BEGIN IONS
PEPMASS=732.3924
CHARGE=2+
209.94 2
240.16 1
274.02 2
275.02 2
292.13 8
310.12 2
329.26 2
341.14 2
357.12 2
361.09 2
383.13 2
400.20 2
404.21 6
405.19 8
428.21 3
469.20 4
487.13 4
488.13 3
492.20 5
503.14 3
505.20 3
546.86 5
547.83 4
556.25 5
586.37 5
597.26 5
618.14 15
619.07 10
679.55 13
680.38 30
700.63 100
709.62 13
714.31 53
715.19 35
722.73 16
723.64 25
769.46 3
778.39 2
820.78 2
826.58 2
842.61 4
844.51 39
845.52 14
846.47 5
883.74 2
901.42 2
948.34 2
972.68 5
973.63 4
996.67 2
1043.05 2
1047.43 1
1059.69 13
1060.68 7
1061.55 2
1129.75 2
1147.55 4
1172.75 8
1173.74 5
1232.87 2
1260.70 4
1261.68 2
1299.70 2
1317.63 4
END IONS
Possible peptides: {"(+57.02)-SM(+15.99)LSKPETLSIGK": "high, 85%", "other": "very low, 15%"}
Protein match: SWI/SNF complex subunit SWI3 (SWI3, P32591)
Residues the ladder does not order: S1-M2, P6-E7, T8-L9
Peak assignments: 292.13: b2; 404.21: y4; 405.19: b3; 492.20: b4; 723.64: p-H2O++; 826.58: y8-H2O; 844.51: y8; 845.52: y8 M+1; 846.47: b7; 972.68: y9; 973.63: y9 M+1; 1059.69: y10; 1147.55: b10; 1172.75: y11; 1173.74: y11 M+1; 1260.70: b11; 1261.68: b11 M+1; 1299.70: b12-H2O; 1317.63: b12

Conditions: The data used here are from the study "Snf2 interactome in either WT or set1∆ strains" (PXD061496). Origin (species): Saccharomyces cerevisiae. Recorded for this sample: material: Snf2-GFP affinity purification; extract: GFP nanobody pull-down, in-gel trypsin digest. Cleaved with trypsin. The experiment used Orbitrap Fusion as its mass spectrometer. Low-resolution MS/MS; allow 0.5 m/z on fragment masses.